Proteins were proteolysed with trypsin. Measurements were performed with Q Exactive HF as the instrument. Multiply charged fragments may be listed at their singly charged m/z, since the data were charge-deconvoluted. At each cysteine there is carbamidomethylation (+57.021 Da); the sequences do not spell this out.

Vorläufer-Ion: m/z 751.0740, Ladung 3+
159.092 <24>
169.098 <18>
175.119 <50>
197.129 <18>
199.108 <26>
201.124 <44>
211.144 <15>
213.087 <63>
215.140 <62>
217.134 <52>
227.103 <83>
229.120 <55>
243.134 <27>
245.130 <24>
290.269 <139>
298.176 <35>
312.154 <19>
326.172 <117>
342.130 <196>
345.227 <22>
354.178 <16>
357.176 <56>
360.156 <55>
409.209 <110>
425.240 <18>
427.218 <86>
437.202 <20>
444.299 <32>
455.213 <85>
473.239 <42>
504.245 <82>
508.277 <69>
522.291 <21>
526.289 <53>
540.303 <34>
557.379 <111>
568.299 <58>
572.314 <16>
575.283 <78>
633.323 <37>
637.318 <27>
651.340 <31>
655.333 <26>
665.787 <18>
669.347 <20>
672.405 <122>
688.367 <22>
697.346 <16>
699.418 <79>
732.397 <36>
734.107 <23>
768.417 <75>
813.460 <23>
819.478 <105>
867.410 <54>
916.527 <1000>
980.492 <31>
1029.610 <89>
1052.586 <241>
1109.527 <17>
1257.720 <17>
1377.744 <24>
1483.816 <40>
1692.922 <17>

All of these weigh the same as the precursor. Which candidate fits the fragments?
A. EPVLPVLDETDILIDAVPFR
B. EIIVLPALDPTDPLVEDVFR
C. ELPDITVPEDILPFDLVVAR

Option C. How many b and y ions match? 3 for A, 2 for B and 16 for C.

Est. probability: 0.90
Ions assigned: 175.119 is y1 | 197.129 is int(VP) | 199.108 is int(PE-CO) | 201.124 is int(TV) | 211.144 is int(LP) | 213.087 is int(PD) | 215.140 is a2 | 217.134 is int(PF-CO) | 227.103 is int(PE) | 229.120 is int(DI) | 243.134 is b2 | 245.130 is int(PF) | 298.176 is int(TVP) | 326.172 is int(LPD) | 342.130 is int(PED) | 345.227 is y3 | 360.156 is int(PFD) | 427.218 is a4 | 437.202 is b4-H2O | 444.299 is y4 | 455.213 is b4 | 473.239 is int(LPFD) | 526.289 is int(PDITV) | 540.303 is a5 | 557.379 is y5 | 568.299 is b5 | 651.340 is b6-H2O | 669.347 is b6 | 672.405 is y6 | 768.417 is b7 | 819.478 is y7 | 916.527 is y8 | 1029.610 is y9 | 1052.586 is y19-H2O++ | 1109.527 is b10 | 1257.720 is y11 | 1483.816 is y13